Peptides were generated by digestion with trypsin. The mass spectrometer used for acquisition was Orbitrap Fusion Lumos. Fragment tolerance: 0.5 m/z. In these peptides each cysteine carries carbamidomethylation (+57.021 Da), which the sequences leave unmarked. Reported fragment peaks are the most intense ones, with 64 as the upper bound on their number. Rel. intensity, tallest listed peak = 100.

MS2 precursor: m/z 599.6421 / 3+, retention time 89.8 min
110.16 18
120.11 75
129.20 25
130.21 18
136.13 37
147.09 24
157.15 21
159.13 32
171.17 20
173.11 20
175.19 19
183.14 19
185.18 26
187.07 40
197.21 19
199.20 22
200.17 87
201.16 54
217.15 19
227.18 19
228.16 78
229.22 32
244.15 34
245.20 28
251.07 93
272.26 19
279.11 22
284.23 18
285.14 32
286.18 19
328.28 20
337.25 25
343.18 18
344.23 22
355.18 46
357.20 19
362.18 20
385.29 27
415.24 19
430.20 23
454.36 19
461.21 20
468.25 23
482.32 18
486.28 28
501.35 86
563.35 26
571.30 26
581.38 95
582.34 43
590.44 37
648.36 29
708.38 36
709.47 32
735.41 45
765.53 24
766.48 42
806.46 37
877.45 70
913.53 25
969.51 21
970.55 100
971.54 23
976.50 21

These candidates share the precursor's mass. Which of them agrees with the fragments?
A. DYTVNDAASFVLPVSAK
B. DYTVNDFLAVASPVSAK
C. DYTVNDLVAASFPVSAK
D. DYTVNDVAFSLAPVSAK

Candidate C.

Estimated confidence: 99%
Peaks accounted for: 147.09 y1, 501.35 y5, 648.36 y6, 735.41 y7, 806.46 y8, 877.45 y9, 976.50 y10, 279.11 b2, 708.38 b6, 200.17 y2-18, 362.18 b3-18, 251.07 a2, 461.21 b4-18 or b8^2+, 120.11 F immonium, 136.13 Y immonium